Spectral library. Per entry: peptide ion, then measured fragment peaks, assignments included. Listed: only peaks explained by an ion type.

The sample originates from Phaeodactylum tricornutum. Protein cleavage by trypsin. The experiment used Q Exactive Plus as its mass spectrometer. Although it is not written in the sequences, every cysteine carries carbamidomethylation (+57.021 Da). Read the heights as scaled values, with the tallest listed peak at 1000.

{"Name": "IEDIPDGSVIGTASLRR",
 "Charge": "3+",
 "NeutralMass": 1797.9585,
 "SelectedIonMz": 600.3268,
 "mzs": [175.1182,201.1224,213.0860,215.1380,243.1328,245.0755,270.1071,357.1396,358.1592,456.2071,558.8253,616.3398,655.8582,656.3540,664.8651,721.4070,743.4131,760.4384,778.9194,834.4357,843.4410,856.4961,873.5241],
 "intensities": [145,103,35,243,228,53,42,42,475,33,624,69,62,76,1000,223,74,45,261,33,104,45,33],
 "label": ["y_1","SL internal","PD internal","a_2","b_2","ED internal","PDG internal","PDGS internal","b_3","PDGSV internal","y_11 2+","y_12 2+","y_13-H2O 2+","y_13-NH3 2+","y_13 2+","y_14 2+","y_7-NH3","y_7","y_15 2+","y_16-H2O 2+","y_16 2+","y_8-NH3","y_8"]}
Estimated confidence: 99%

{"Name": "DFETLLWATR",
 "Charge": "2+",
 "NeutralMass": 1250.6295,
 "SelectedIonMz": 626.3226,
 "mzs": [102.0552,120.0806,158.0920,159.0908,175.1182,187.1432,215.1384,235.1069,263.1017,276.1665,347.2018,392.1435,475.1798,493.1927,533.2822,646.3655,759.4482,860.4937,971.5267,989.5402],
 "intensities": [127,484,86,122,311,96,107,1000,325,130,157,91,95,73,387,443,218,344,79,211],
 "label": ["imm(E)","imm(F)","y_1-NH3","imm(W)","y_1","TL-CO internal","TL internal","a_2","b_2","y_2","y_3","b_3","b_4-H2O","b_4","y_4","y_5","y_6","y_7","y_8-H2O","y_8"]}
Estimated confidence: 99%

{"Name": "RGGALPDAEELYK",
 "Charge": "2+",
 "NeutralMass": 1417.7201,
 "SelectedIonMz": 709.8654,
 "mzs": [102.0552,129.1021,130.0861,136.0754,147.1125,310.1756,369.6964,667.3495,738.3939,867.4305,996.4707,1081.5549,1109.5552],
 "intensities": [313,1000,454,812,689,292,116,237,116,177,476,113,218],
 "label": ["imm(E)","y_1-H2O","y_1-NH3","imm(Y)","y_1","y_2","b_8 2+","b_7","b_8","b_9","b_10","a_11","b_11"]}
Estimated confidence: 99%

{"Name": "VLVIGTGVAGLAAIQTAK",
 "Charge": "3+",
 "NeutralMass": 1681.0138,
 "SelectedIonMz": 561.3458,
 "mzs": [129.1015,130.0857,147.1118,185.1636,201.1223,213.1582,218.1486,242.1488,258.1438,312.2274,313.1855,319.1957,447.2523,631.3739,702.4128,726.4391,872.5176,943.5623],
 "intensities": [1000,426,611,826,296,841,167,271,191,180,186,283,281,582,779,185,456,311],
 "label": ["y_1-H2O","y_1-NH3","y_1","a_2","y_2-NH3","b_2","y_2","AGL internal","TGV internal","b_3","AIQ internal","y_3","y_4","y_6","y_7","y_16-H2O 2+","y_9","y_10"]}
Estimated confidence: 99%